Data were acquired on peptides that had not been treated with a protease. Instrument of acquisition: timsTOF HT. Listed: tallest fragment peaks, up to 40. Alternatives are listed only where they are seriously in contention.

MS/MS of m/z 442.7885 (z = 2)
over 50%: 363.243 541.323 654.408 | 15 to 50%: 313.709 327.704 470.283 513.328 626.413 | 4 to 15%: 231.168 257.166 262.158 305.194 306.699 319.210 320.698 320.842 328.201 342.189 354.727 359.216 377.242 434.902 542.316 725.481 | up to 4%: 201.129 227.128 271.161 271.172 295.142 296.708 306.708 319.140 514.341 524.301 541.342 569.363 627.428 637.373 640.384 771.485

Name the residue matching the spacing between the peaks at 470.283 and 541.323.
The interval measures 71.040 and matches alanine (A), residue mass 71.037.

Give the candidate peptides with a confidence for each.
RGQKALVL
ID confidence: near certain, 98%

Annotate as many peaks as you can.
b4-NH3^2 = 227.128, y2 = 231.168, b5-H2O^2 = 262.158, b5^2 = 271.161, b6^2 = 327.704, b3 = 342.189, b7^2 = 377.242, b4 = 470.283, a5 = 513.328, b5-NH3 = 524.301, b5 = 541.323, a6 = 626.413, b6-NH3 = 637.373, b6 = 654.408

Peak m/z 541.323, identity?
The peak at m/z 541.323 is the ion b5, which here means the first 5 residues (RGQKA), charge 1+.